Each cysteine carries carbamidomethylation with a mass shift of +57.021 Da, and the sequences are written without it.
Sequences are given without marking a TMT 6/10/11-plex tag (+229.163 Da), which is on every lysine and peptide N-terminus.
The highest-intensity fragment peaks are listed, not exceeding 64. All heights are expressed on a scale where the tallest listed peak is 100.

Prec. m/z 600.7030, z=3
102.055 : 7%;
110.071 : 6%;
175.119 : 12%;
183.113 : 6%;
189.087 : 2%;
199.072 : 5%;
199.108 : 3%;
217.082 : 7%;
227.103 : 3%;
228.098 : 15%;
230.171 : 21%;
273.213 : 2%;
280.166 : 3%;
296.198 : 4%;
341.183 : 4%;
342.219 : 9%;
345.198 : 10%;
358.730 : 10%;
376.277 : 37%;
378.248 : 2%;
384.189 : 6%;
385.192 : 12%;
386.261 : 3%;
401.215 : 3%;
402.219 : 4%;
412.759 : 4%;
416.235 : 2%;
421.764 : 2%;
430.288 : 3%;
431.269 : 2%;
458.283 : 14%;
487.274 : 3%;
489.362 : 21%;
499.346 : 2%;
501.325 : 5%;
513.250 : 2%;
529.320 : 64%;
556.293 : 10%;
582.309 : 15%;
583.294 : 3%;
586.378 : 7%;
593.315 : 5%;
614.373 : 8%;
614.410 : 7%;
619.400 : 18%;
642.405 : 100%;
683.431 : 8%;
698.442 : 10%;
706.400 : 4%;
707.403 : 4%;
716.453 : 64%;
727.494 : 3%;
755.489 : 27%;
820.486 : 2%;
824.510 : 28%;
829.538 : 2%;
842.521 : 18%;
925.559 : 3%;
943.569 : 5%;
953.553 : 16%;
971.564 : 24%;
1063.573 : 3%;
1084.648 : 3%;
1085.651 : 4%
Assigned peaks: y1 +K (376.277), y2 +I (489.362), y4 +P(+15.99)N (716.453), y4 2+ (358.730), y5 +L (829.538), b1 +D (345.198), b2 +L (458.283), b3 +A (529.320), b4 +L (642.405), b5 +I (755.489), b6 +S (842.521), b7 +E (971.564), b8 +L (1084.648), y3-NH3 (586.378), y4-H2O (698.442), b6-H2O (824.510), b7-H2O (953.553), a2 (430.288), a3 (501.325), a4 (614.410), a5 (727.494), a7 (943.569), internal SE-CO (189.087), internal SE-H2O (199.072), internal SE (217.082), internal P(+15.99)N (228.098), internal LP(+15.99)N (341.183), imm E (102.055), intact tag (230.171), b8 isotope (1085.651)
Peptide: DLALISELP(+15.99)NIK
Assignment confidence: moderate
Observed mass: 1799.087 Da

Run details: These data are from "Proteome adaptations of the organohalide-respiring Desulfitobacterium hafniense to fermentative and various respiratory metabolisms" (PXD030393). In terms of species, the sample is from Desulfitobacterium hafniense DCB-2. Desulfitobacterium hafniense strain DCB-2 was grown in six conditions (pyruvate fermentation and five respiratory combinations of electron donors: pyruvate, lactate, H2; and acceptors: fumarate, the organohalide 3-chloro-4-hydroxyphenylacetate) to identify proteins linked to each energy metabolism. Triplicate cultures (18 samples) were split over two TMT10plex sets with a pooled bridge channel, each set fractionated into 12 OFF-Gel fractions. Recorded for this sample: strain: DCB-2; material: cells; extract: OFF-Gel peptide fraction; fraction: 01. Cleaved with trypsin. Fragment spectra were generated by HCD and measured on Orbitrap Fusion Lumos.